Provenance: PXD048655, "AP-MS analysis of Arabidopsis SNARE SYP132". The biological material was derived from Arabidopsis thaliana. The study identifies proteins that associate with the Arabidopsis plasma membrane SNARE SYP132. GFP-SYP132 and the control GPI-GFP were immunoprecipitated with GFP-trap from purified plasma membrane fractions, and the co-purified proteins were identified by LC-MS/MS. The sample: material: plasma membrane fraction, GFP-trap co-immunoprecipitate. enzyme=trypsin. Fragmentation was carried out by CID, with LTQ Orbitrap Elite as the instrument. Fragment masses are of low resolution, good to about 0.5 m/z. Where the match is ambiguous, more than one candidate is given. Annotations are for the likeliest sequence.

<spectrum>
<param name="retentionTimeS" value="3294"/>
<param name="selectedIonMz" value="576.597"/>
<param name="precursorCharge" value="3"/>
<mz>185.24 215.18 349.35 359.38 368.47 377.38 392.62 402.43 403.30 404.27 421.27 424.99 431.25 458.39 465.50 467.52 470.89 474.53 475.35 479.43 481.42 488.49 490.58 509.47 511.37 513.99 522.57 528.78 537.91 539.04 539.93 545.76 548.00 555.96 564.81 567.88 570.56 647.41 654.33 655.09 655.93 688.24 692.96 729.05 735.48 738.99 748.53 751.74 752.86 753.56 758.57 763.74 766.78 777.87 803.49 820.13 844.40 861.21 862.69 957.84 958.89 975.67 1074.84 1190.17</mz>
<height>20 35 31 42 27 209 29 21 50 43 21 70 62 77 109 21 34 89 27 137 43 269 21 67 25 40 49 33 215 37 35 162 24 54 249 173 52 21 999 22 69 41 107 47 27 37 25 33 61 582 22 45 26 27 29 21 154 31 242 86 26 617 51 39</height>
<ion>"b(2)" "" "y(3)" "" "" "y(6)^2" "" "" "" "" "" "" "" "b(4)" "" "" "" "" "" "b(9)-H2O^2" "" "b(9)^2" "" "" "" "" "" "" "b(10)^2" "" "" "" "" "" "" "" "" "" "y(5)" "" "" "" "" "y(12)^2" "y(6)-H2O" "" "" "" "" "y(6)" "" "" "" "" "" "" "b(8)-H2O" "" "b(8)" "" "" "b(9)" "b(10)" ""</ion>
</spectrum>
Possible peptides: {"SPSWTTDSLVDW[Trp->Kynurenin]DSK": "65%"}
Precursor neutral mass: 1726.769 Da